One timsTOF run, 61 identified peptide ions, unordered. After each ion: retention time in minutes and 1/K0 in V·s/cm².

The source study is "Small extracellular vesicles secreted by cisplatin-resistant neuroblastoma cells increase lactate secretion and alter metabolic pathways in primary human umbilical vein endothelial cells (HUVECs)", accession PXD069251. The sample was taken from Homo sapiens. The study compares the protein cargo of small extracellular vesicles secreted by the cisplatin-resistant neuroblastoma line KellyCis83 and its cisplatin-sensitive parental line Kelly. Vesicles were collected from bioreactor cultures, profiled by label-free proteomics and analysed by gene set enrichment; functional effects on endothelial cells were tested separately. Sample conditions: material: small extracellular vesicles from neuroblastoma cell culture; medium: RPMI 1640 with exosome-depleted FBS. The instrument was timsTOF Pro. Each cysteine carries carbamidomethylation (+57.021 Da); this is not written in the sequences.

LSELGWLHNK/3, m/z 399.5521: 26.8 min, 1/K0 0.741
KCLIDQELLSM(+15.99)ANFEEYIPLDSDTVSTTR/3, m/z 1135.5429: 51.5 min, 1/K0 1.077
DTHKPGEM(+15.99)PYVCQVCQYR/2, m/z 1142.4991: 19.2 min, 1/K0 1.185
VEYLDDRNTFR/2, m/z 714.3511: 21.5 min, 1/K0 0.997
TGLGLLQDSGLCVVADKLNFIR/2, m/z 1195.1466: 54.2 min, 1/K0 1.305
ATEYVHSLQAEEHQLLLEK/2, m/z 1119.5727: 32.4 min, 1/K0 1.291
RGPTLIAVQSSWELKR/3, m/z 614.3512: 29.6 min, 1/K0 0.917
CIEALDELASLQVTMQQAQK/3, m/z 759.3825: 51.1 min, 1/K0 1.046
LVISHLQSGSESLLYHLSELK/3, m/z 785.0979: 43.5 min, 1/K0 1.069
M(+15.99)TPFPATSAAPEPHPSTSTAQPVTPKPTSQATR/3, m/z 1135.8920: 22.9 min, 1/K0 1.077
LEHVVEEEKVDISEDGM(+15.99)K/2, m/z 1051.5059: 19.5 min, 1/K0 1.203
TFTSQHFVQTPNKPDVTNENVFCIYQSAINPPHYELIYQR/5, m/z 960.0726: 44.9 min, 1/K0 1.144
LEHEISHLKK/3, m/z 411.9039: 7.9 min, 1/K0 0.711
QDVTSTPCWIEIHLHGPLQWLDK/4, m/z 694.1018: 49.8 min, 1/K0 0.893
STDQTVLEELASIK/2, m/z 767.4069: 45.8 min, 1/K0 1.043
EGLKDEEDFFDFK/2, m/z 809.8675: 38.6 min, 1/K0 1.062
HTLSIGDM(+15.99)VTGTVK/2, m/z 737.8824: 21.9 min, 1/K0 1.015
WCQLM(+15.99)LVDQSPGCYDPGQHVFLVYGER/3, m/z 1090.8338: 45.1 min, 1/K0 1.066
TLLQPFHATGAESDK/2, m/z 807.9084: 24.2 min, 1/K0 1.060
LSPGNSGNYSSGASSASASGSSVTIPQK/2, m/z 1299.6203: 22.3 min, 1/K0 1.250
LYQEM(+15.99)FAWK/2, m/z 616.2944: 30.6 min, 1/K0 0.929
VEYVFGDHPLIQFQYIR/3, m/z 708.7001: 46.4 min, 1/K0 0.875
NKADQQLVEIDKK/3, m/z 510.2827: 12.6 min, 1/K0 0.766
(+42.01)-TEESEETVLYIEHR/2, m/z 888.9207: 35.6 min, 1/K0 1.123
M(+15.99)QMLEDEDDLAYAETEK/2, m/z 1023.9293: 31.6 min, 1/K0 1.161
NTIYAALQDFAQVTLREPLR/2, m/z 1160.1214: 56.1 min, 1/K0 1.388
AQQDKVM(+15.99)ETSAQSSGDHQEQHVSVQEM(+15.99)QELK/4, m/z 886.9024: 13.5 min, 1/K0 1.016
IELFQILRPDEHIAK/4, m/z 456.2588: 39.6 min, 1/K0 0.787
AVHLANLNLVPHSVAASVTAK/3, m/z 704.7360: 33.4 min, 1/K0 0.982
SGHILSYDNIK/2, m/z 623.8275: 19.5 min, 1/K0 0.930
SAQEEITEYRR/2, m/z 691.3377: 13.4 min, 1/K0 0.970
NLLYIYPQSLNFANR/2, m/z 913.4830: 47.3 min, 1/K0 1.140
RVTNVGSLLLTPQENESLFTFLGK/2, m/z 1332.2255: 54.2 min, 1/K0 1.386
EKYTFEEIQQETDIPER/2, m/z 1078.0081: 31.6 min, 1/K0 1.181
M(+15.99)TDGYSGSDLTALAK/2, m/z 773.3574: 28.0 min, 1/K0 1.033
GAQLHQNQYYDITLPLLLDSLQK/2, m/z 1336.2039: 53.5 min, 1/K0 1.385
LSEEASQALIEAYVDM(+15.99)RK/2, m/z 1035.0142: 37.3 min, 1/K0 1.294
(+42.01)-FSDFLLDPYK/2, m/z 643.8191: 56.6 min, 1/K0 0.924
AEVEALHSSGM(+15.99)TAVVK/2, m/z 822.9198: 16.6 min, 1/K0 1.137
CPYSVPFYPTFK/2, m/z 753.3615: 41.8 min, 1/K0 1.083
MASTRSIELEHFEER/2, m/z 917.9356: 22.3 min, 1/K0 1.126
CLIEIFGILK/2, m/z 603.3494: 54.7 min, 1/K0 0.917
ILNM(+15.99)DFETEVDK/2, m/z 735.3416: 28.0 min, 1/K0 0.995
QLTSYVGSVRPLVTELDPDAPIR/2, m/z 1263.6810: 45.1 min, 1/K0 1.342
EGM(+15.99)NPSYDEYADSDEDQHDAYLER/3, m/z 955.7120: 24.7 min, 1/K0 1.005
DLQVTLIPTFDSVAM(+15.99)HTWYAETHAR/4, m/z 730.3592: 52.2 min, 1/K0 0.977
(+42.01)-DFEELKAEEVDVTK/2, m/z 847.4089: 35.3 min, 1/K0 1.093
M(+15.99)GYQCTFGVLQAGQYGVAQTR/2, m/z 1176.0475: 37.7 min, 1/K0 1.241
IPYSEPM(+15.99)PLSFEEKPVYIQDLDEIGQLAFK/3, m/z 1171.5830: 57.5 min, 1/K0 1.145
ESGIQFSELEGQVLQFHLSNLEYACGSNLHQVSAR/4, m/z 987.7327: 50.3 min, 1/K0 1.113
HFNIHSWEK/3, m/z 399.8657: 16.2 min, 1/K0 0.727
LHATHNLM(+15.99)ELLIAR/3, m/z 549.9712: 28.3 min, 1/K0 0.835
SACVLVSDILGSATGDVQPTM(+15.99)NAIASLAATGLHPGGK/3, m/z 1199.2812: 57.0 min, 1/K0 1.120
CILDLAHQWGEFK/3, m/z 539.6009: 42.7 min, 1/K0 0.866
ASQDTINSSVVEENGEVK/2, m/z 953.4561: 22.3 min, 1/K0 1.122
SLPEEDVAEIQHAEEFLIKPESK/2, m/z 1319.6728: 44.7 min, 1/K0 1.326
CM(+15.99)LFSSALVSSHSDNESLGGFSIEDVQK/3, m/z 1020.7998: 43.6 min, 1/K0 1.045
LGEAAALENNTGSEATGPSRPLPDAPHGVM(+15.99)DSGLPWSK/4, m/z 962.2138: 34.3 min, 1/K0 1.081
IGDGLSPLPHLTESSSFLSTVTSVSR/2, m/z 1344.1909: 48.7 min, 1/K0 1.355
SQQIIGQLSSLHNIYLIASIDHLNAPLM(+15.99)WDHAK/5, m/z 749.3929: 52.4 min, 1/K0 0.976
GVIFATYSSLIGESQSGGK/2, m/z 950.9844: 43.8 min, 1/K0 1.229